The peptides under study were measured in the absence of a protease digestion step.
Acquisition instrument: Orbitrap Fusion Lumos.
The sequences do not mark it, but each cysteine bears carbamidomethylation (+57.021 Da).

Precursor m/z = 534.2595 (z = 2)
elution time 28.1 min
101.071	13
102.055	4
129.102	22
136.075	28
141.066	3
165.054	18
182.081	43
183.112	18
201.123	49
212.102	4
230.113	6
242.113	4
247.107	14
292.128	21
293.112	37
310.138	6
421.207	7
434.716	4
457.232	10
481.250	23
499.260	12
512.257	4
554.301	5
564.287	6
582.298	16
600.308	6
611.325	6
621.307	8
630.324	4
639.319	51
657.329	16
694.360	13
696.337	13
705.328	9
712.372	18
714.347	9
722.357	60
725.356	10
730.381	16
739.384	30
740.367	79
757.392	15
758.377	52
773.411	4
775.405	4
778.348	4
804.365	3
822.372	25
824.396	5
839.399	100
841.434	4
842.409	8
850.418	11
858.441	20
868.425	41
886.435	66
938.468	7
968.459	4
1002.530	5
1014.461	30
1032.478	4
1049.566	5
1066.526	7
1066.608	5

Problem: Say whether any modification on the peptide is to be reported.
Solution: The answer is no.

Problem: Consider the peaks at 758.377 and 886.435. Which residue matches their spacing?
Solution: The observed gap, 128.058, agrees with the residue mass of glutamine (Q), 128.059.

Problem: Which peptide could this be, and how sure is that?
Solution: EVNRTGTQY (firm)

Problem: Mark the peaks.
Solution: 101.071 -> Imm-Q, 102.055 -> a1, 136.075 -> Imm-Y, 182.081 -> y1, 201.123 -> a2, 212.102 -> int. TQ-H2O, 230.113 -> int. TQ, 292.128 -> y2-H2O, 293.112 -> y2-NH3, 310.138 -> y2, 434.716 -> b8-H2O 2+, 481.250 -> b4-H2O, 499.260 -> b4, 582.298 -> b5-H2O, 600.308 -> b5, 639.319 -> b6-H2O, 657.329 -> b6, 725.356 -> y6, 730.381 -> a7, 740.367 -> b7-H2O, 758.377 -> b7, 822.372 -> y7-NH3, 839.399 -> y7, 858.441 -> a8, 868.425 -> b8-H2O, 886.435 -> b8, 938.468 -> y8

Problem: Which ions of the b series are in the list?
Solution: b4, b5, b6, b7 and b8.

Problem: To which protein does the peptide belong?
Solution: Serpin B8 (SERPINB8, P50452, Homo sapiens), residues 76 to 84.

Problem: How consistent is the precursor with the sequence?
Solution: Error in ppm: +0.1 (calculated m/z 534.2594).